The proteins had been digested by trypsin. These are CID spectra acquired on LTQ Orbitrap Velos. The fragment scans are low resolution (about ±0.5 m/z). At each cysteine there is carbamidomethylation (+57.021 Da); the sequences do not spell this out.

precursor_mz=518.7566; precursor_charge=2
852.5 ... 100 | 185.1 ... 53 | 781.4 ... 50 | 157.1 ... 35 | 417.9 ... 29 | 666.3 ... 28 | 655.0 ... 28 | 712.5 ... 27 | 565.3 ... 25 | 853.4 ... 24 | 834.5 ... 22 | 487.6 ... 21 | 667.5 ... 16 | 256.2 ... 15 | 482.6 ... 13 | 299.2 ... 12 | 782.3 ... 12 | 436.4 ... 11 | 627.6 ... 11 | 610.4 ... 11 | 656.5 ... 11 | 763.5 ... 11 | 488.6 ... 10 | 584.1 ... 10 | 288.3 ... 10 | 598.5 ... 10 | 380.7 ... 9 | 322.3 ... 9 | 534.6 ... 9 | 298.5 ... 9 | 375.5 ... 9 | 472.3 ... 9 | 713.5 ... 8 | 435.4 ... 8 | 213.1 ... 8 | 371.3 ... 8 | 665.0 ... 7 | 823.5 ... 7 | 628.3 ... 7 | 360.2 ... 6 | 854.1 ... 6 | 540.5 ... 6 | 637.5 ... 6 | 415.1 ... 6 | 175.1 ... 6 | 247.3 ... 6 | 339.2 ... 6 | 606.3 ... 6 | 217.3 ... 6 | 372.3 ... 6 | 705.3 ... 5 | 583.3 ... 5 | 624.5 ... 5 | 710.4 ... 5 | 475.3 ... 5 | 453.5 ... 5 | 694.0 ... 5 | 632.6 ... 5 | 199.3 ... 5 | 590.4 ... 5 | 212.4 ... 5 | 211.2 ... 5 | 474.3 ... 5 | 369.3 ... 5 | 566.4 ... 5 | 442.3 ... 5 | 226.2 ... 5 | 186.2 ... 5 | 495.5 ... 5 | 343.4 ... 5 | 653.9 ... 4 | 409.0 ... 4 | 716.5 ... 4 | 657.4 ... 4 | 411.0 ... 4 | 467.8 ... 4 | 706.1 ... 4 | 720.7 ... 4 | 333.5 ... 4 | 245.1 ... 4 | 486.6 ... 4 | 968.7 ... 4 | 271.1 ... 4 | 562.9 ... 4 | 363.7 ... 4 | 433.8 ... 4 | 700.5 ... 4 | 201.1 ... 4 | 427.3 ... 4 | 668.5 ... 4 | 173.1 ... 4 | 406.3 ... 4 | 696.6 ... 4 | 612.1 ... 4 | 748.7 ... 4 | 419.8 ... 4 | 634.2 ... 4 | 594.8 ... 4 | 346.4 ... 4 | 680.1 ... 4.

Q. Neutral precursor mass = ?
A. First m/z − 1.00728, then × 2: 1035.499 Da.

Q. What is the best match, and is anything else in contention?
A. ALADTENFR, probability 0.99

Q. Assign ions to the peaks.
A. 175.1 [y1] | 322.3 [y2] | 436.4 [y3] | 565.3 [y4] | 666.3 [y5] | 781.4 [y6] | 852.5 [y7] | 185.1 [b2] | 256.2 [b3] | 371.3 [b4] | 472.3 [b5] | 417.9 [y7-H2O^2+] | 583.3 [b6-H2O] | 157.1 [a2] | 566.4 [y4 13C] | 667.5 [y5 13C] | 782.3 [y6 13C] | 853.4 [y7 13C]

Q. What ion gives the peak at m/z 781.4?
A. The ion y6 gives the peak at m/z 781.4; it corresponds to the last 6 residues (DTENFR), charge 1+.

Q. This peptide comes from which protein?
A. GrpE protein homolog (A0A8D0PZ52), residues 94 to 102; number of other genes with the same peptide: 3.